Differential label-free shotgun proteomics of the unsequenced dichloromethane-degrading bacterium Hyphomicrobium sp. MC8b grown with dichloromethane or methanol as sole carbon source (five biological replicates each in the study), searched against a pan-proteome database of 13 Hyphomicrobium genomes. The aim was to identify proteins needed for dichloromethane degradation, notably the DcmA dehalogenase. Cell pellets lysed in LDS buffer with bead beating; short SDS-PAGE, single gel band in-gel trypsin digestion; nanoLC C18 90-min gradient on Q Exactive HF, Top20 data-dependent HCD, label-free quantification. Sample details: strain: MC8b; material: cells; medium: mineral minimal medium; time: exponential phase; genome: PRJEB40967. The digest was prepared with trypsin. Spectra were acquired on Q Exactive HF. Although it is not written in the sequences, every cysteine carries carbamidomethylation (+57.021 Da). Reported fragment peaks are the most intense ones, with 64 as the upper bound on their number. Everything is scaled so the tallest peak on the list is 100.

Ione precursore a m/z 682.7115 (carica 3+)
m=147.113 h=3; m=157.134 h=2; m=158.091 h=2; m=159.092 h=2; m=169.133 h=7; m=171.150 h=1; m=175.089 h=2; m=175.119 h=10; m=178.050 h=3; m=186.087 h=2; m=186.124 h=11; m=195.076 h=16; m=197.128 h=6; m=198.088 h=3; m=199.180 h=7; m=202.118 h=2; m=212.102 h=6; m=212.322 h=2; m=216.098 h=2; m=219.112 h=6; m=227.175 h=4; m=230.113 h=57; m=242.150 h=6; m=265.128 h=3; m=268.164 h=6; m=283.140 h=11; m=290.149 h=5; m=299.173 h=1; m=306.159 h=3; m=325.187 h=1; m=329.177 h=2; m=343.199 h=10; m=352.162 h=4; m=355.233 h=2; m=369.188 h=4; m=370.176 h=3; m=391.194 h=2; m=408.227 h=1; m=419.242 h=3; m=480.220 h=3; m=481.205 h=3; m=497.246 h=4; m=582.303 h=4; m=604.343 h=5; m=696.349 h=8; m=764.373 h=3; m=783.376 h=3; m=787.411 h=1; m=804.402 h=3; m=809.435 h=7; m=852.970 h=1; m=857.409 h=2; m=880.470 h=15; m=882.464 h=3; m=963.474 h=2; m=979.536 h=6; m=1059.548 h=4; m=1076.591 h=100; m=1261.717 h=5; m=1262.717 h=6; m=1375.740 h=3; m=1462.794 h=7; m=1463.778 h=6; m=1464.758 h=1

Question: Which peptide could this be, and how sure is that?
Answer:
#1 TQIIQSNGKPVAINYLMR (99%)

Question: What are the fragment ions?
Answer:
175.119 y1 +R
306.159 y2 +M
419.242 y3 +L
582.303 y4 +Y
696.349 y5 +N
809.435 y6 +I
880.470 y7 +A
979.536 y8 +V
1076.591 y9 +P
1261.717 y11 +GK
1375.740 y12 +N
1462.794 y13 +S
230.113 b2 +TQ
343.199 b3 +I
158.091 y1-NH3
283.140 y4-NH3++
1059.548 y9-NH3
787.411 y14-NH3++
212.102 b2-H2O
325.187 b3-H2O
202.118 a2
169.133 internal-PV-CO
186.124 internal-GK
197.128 internal-PV
198.088 internal-QS-H2O
199.180 internal-II-CO
216.098 internal-QS
227.175 internal-II
242.150 internal-QI
268.164 internal-PVA
299.173 internal-AIN
355.233 internal-QII
391.194 internal-INY
1262.717 y11 isotope

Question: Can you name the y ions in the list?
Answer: y1, y2, y3, y4, y5, y6, y7, y8, y9, y11, y12 and y13.

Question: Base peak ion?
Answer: m/z 1076.591: y9, the last 9 residues (PVAINYLMR), charge 1+.

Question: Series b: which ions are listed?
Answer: b2 and b3.

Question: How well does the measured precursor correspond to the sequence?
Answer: The deviation from the calculated m/z of 682.7103 is +1.7 ppm.